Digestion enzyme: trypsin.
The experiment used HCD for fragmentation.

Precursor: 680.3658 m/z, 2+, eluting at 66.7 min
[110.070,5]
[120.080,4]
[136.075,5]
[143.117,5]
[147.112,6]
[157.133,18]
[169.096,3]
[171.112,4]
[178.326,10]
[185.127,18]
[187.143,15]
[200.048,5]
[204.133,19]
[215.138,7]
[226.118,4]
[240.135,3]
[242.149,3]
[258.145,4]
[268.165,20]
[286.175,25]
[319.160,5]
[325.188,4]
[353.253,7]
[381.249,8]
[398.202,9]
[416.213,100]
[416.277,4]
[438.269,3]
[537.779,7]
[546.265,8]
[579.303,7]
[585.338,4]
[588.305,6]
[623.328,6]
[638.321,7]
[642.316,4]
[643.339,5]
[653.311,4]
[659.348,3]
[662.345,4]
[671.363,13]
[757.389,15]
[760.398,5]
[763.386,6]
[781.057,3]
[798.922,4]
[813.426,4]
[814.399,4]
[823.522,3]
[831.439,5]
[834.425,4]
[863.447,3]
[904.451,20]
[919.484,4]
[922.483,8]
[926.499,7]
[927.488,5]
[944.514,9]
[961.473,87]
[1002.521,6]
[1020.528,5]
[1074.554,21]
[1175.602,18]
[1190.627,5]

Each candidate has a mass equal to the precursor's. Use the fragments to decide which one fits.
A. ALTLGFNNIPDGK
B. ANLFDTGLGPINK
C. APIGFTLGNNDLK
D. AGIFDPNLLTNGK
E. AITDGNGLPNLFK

ALTLGFNNIPDGK, choice A. A count of matched b and y ions gives 16 for A, 1 for B, 2 for C, 3 for D and 7 for E.

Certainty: high
Assigned peaks: 147.112 -> y1 | 204.133 -> y2 | 319.160 -> y3 | 416.213 -> y4 | 643.339 -> y6 | 757.389 -> y7 | 904.451 -> y8 | 961.473 -> y9 | 1074.554 -> y10 | 537.779 -> y10^2+ | 1175.602 -> y11 | 588.305 -> y11^2+ | 185.127 -> b2 | 286.175 -> b3 | 831.439 -> b8 | 944.514 -> b9 | 398.202 -> y4-H2O | 579.303 -> y11-H2O^2+ | 268.165 -> b3-H2O | 381.249 -> b4-H2O | 438.269 -> b5-H2O | 585.338 -> b6-H2O | 813.426 -> b8-H2O | 814.399 -> b8-NH3 | 926.499 -> b9-H2O | 927.488 -> b9-NH3 | 157.133 -> a2 | 671.363 -> prec-H2O^2+ | 143.117 -> internal LG-CO | 171.112 -> internal LG | 187.143 -> internal LT-CO | 215.138 -> internal LT | 325.188 -> internal NIP | 120.080 -> imm F